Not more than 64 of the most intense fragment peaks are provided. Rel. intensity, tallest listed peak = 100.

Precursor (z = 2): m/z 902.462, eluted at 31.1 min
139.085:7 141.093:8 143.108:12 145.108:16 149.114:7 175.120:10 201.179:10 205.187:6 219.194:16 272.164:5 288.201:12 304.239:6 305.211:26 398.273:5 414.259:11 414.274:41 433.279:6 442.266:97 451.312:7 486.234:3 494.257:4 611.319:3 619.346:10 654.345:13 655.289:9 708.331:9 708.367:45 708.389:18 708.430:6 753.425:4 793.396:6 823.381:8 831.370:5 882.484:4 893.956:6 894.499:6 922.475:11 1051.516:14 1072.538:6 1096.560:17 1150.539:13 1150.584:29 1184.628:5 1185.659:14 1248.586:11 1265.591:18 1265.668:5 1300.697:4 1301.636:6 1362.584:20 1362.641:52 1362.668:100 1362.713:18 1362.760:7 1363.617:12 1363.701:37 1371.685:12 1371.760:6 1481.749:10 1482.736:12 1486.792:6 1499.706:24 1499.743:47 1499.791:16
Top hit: [iTRAQ8plex]-HPDVEVDGFSELR
Confidence: 99%
Modified residues: an iTRAQ 8-plex tag on the N-terminus
Chemical formula: C72[13C]7H122N21[15N]O26
Share of listed intensity explained: 42%
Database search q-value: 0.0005
Protein: Poly [ADP-ribose] polymerase (PARP1, A0ABI7WKR3)
Location: 279-291
Protein's organism: Felis catus
Stretches of unproven order: G8-E11
Ions assigned:
442.266,b1
1362.641,y12
708.367,y6
414.274,a1
1150.584,y10
305.211,tag ion
1265.591,y11
1096.560,b7
1051.516,y9
654.345,b3
288.201,y2
1248.586,y11-NH3
922.475,y8
175.120,y1
655.289,int(PDVEVD)
823.381,y7
893.956,precursor-NH3 2+
753.425,b4

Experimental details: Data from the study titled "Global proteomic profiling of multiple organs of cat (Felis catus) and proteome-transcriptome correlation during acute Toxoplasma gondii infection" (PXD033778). Source organism: Felis catus. Conditions of this sample: time: 7 days post-infection. For digestion, trypsin was used. Acquired on TripleTOF 5600.